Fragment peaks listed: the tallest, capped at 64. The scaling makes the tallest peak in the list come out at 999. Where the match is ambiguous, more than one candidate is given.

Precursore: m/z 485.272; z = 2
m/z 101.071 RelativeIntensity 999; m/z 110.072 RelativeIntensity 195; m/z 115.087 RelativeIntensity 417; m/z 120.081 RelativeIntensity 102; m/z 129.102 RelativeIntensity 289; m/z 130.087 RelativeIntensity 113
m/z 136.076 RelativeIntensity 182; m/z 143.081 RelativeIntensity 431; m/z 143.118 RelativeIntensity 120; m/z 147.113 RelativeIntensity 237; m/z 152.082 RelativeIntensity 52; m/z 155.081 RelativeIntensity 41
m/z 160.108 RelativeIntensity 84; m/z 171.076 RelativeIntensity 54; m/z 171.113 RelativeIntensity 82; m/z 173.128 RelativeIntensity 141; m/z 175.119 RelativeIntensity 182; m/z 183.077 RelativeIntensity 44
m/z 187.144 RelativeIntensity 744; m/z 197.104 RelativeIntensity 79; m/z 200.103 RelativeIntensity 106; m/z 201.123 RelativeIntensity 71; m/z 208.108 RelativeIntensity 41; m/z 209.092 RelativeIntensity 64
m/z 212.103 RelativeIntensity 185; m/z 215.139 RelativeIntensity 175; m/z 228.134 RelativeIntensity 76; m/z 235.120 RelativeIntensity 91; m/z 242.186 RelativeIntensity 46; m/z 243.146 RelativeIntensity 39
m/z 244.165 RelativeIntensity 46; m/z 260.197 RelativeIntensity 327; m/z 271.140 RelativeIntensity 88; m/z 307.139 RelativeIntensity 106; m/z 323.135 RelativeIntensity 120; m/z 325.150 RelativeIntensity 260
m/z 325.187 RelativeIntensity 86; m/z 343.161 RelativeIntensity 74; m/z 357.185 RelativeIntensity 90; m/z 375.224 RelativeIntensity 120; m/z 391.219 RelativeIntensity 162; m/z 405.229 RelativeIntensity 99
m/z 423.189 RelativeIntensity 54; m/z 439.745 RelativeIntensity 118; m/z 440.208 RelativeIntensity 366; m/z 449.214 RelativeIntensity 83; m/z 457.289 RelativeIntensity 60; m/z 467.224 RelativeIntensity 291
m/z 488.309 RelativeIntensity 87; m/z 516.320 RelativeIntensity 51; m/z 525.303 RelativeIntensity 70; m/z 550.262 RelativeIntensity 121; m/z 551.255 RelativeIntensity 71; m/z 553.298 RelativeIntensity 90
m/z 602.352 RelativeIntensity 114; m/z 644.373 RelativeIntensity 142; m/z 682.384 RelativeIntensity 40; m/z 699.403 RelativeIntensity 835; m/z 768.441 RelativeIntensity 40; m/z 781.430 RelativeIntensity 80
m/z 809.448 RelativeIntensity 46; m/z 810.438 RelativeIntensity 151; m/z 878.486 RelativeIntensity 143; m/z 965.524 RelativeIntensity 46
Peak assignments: y(1) at 147.113, y(2) at 260.197, y(3) at 375.224, y(4) at 488.309, y(5) at 602.352, y(6) at 699.403, b(2) at 143.081, b(3) at 271.140, y(1)-H2O at 129.102, y(1)-NH3 at 130.087, y(2)-H2O at 242.186, y(7)-H2O at 809.448, y(7)-NH3 at 810.438, y(7)-H2O^2+ at 405.229, a(2) at 115.087, a(3) at 243.146, int. PNL at 325.187, int. NLD at 343.161, int. PNLDL at 553.298, Q immonium at 101.071
Likeliest peptide: AAQPNLDLK - 99%
Modifications: none
Calculated monoisotopic mass: 968.5291 Da
Bond coverage: 7 of 8
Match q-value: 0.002
Neutral mass: 968.529 Da

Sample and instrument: Species of origin: Drosophila melanogaster. Proteolytic enzyme: trypsin. Note that the data were acquired on Q Exactive with HCD fragmentation.